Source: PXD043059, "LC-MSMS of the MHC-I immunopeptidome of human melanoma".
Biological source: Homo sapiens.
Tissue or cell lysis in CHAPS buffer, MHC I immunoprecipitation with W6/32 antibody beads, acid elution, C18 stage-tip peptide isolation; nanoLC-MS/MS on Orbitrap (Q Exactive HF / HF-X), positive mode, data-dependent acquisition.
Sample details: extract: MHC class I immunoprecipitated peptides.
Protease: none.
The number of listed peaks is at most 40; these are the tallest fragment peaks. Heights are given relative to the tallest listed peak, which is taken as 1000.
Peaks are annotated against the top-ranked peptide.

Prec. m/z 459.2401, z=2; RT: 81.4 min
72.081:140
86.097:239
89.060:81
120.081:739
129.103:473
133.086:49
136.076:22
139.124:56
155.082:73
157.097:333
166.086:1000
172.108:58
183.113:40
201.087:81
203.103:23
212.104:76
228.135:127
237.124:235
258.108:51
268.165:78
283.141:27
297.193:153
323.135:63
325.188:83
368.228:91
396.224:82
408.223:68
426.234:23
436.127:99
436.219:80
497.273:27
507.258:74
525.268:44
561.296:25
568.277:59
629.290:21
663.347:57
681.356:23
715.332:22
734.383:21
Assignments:
y1: 166.086
y2: 237.124
y6: 561.296
b2: 157.097
b3: 228.135
b7: 568.277
b8: 681.356
b8-H2O: 663.347
b9-H2O: 734.383
a2: 129.103
int. GP: 155.082
int. AE: 201.087
int. GPG: 212.104
int. AEG: 258.108
int. PGL: 268.165
int. GPGL: 325.188
Imm-V: 72.081
Imm-L/I: 86.097
Imm-F: 120.081
Hits:
  GVAEGPGLAF: very strong
Mods: none
Molecular formula: C42H64N10O13
Monoisotopic mass: 916.4654 Da
Precursor error: +0.2 ppm
Matched intensity: 77%
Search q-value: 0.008
Source protein: Metal cation symporter ZIP8 (SLC39A8, Q9C0K1)
Position in protein: 20-29
Residues the ladder does not order: G1-V2, G5-G7